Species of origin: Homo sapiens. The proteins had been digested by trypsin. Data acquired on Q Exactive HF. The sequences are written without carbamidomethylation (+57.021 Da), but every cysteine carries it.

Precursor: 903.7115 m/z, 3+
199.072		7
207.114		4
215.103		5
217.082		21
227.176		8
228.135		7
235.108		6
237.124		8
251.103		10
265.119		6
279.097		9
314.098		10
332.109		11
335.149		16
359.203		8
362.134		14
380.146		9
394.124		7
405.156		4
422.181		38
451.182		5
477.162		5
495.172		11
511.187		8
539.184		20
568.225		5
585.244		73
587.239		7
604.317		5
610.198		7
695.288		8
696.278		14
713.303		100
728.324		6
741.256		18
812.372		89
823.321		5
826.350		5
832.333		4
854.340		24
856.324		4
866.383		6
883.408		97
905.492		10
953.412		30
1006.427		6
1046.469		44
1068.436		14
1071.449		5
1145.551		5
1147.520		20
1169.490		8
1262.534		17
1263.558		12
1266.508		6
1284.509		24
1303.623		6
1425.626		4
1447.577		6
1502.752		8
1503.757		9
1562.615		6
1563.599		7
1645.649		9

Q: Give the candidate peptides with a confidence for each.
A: GNDDHW(ox)IVDTDYDTYAVQYSCR, good, 90%

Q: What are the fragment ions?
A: 199.072 is internal DT-H2O, 207.114 is internal YA-CO, 215.103 is internal VD, 217.082 is internal DT, 228.135 is internal VQ, 235.108 is internal YA, 237.124 is internal TY-CO, 251.103 is internal YS, 265.119 is internal TY, 279.097 is internal DY, 314.098 is internal DTD-H2O, 332.109 is internal DTD, 335.149 is y2, 362.134 is internal TDY-H2O, 380.146 is internal TDY, 394.124 is internal DYD, 405.156 is y3-NH3, 422.181 is y3, 451.182 is internal DTYA, 495.172 is internal DTDY, 511.187 is a5, 539.184 is b5, 568.225 is y4-NH3, 585.244 is y4, 695.288 is y5-H2O, 696.278 is y5-NH3, 713.303 is y5, 741.256 is b6, 812.372 is y6, 823.321 is b14-H2O 2+, 826.350 is a7, 832.333 is b14 2+, 854.340 is b7, 866.383 is y7-NH3, 883.408 is y7, 953.412 is b8, 1046.469 is y8, 1068.436 is b9, 1147.520 is y9, 1169.490 is b10, 1262.534 is y10, 1266.508 is b11-H2O, 1284.509 is b11, 1425.626 is y11, 1447.577 is b12, 1562.615 is b13, 1645.649 is b14-H2O